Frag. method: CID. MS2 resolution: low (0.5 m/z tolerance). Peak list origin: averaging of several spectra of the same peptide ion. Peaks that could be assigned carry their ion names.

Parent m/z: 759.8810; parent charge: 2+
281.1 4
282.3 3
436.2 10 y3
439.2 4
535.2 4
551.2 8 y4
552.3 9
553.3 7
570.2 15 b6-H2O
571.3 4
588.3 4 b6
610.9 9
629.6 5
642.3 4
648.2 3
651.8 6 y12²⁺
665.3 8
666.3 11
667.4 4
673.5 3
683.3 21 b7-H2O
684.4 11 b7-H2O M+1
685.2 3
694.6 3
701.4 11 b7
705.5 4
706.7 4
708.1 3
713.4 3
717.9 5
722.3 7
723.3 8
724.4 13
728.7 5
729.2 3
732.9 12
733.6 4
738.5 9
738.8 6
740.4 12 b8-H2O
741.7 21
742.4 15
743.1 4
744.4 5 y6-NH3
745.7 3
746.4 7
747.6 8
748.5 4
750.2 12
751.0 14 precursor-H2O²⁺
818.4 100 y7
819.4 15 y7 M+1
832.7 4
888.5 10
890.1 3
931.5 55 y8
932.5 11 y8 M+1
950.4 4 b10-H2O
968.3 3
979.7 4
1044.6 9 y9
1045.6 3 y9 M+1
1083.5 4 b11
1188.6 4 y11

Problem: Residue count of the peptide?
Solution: 14 residues.

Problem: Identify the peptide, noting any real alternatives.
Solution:
#1 SENGSILGPLDFNR | 0.99